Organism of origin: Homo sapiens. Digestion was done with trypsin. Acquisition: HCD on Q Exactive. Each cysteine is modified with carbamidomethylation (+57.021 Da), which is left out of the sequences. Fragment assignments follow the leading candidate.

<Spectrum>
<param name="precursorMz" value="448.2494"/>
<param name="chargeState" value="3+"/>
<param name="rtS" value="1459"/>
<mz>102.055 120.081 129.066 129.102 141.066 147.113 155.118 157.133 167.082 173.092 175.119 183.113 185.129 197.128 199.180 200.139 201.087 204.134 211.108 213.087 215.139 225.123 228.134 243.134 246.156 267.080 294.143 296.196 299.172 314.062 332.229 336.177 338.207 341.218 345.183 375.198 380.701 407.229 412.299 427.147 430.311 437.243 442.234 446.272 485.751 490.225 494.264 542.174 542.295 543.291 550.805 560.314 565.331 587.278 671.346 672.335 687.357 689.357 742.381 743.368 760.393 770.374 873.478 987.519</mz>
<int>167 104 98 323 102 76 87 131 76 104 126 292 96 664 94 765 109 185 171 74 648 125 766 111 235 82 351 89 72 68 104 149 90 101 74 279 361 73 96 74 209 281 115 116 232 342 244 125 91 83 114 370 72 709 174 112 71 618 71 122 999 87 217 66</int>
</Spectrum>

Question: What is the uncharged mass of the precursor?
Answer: Subtract 1.00728 from the m/z and multiply the result by 3: 1341.726 Da.

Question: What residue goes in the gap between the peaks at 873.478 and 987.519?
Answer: The residue matching the gap of 114.041 is asparagine (N), residue mass 114.043.

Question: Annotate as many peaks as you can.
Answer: {"y1 +K": 147.113, "y2 +G": 204.134, "y3 +K": 332.229, "y4 +N": 446.272, "y5 +N": 560.314, "y6 +E": 689.357, "y6^2+": 345.183, "y7 +A": 760.393, "y7^2+": 380.701, "y8 +L": 873.478, "y8^2+": 437.243, "y9 +N": 987.519, "y9^2+": 494.264, "y10^2+ +L": 550.805, "b2 +EL": 243.134, "y1-H2O": 129.102, "y5-NH3": 543.291, "y6-H2O": 671.346, "y6-NH3": 672.335, "y6-H2O^2+": 336.177, "y7-H2O": 742.381, "y7-NH3": 743.368, "y9-NH3^2+": 485.751, "y10-NH3^2+": 542.295, "b2-H2O": 225.123, "b3-H2O": 338.207, "b5-H2O": 565.331, "a1": 102.055, "a2": 215.139, "int(LA-CO)": 157.133, "int(AE-CO)": 173.092, "int(LA)": 185.129, "int(LN-CO)": 200.139, "int(AE)": 201.087, "int(LN)": 228.134, "int(NLA)": 299.172, "int(LLN)": 341.218}

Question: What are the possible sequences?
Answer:
1. ELLNLAENNKGK - confident, 99%

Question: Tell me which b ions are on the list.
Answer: b2.

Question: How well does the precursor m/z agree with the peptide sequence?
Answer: From the calculated m/z, 448.2490, an error of +0.8 ppm follows.

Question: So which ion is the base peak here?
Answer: Peak m/z 760.393 -> y7: the last 7 residues (AENNKGK), charge 1+.

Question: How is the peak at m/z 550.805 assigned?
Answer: It is y10^2+ at m/z 550.805: the last 10 residues (LNLAENNKGK), charge 2+.